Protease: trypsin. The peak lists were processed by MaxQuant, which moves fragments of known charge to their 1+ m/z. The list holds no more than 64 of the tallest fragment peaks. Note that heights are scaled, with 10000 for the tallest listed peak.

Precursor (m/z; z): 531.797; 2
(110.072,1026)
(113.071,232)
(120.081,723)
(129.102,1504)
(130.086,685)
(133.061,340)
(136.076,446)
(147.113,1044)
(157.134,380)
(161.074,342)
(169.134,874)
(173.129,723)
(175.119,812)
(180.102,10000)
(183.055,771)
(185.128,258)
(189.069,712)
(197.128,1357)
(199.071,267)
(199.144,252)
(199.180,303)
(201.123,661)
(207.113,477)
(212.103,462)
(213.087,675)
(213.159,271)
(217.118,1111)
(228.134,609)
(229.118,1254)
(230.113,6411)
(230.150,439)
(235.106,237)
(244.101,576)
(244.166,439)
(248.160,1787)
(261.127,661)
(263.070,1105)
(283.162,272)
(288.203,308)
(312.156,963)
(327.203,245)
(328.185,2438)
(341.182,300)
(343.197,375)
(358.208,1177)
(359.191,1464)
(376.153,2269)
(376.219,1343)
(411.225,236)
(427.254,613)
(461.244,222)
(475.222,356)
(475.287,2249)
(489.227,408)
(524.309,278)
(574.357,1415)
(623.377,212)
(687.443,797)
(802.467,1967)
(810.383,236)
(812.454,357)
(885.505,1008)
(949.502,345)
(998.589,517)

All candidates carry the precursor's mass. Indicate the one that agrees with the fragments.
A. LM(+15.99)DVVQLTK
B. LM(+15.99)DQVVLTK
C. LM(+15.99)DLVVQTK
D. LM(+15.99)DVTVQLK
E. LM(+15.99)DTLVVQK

C, i.e. LM(+15.99)DLVVQTK.

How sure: 99%
Peaks accounted for: 129.102 (y1-H2O); 130.086 (y1-NH3); 147.113 (y1); 197.128 (b2-CH4SO); 230.150 (y2-H2O); 248.160 (y2); 261.127 (b2); 312.156 (b3-CH4SO); 327.203 (VVQ internal); 328.185 (DLV internal); 358.208 (y3-H2O); 359.191 (y3-NH3); 376.153 (b3); 376.219 (y3); 427.254 (DLVV internal); 475.222 (M(+15.99)DLV internal); 475.287 (y4); 524.309 (b5-CH4SO); 574.357 (y5); 623.377 (b6-CH4SO); 687.443 (y6); 802.467 (y7); 885.505 (y8-CH4SO); 949.502 (y8)